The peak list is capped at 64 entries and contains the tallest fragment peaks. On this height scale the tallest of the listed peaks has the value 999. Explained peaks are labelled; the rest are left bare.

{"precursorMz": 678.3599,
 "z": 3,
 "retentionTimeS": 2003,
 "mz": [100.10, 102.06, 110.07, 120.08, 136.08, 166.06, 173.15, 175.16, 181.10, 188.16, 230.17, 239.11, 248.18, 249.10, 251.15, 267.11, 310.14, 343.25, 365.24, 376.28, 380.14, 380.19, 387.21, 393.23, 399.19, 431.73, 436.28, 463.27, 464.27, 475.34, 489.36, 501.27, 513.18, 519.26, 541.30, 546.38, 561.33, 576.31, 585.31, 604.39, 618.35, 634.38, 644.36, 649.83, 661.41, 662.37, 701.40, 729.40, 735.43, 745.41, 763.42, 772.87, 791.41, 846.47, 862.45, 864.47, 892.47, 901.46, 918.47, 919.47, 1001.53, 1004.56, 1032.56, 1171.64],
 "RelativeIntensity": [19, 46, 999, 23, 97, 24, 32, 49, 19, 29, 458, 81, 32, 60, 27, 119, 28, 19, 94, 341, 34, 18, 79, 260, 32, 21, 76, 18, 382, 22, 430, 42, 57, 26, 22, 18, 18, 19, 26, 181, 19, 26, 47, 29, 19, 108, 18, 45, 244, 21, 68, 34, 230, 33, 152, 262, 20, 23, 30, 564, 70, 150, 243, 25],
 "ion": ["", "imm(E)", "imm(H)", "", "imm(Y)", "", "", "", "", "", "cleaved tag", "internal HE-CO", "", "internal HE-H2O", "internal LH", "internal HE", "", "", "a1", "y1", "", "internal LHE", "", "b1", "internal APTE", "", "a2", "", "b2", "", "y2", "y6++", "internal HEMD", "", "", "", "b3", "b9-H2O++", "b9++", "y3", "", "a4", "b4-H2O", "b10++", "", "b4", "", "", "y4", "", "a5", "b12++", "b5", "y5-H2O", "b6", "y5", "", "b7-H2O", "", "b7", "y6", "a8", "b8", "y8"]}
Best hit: [TMT6plex]-YAPTEAGLHEMDIK[TMT6plex] (0.99)
PTMs: a TMT 6/10/11-plex tag on the N-terminus and a TMT 6/10/11-plex tag on K14
Chemical formula: C85[13C]8H147N19[15N]2O27S
Calculated mass: 2032.0705 Da
Error: -6.2 ppm
Share of listed intensity explained: 90%
Backbone bonds with an ion: 13 of 13
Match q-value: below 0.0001
Protein match: Filamin-A isoform X1 (flna, A0A8M3AYA1)
Species: Danio rerio
Precursor neutral mass: 2032.058 Da

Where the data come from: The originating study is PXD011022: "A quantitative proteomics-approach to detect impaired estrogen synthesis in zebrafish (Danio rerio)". The sample analysed here came from Danio rerio. Peptides were generated by digestion with trypsin. Data acquired on Q Exactive.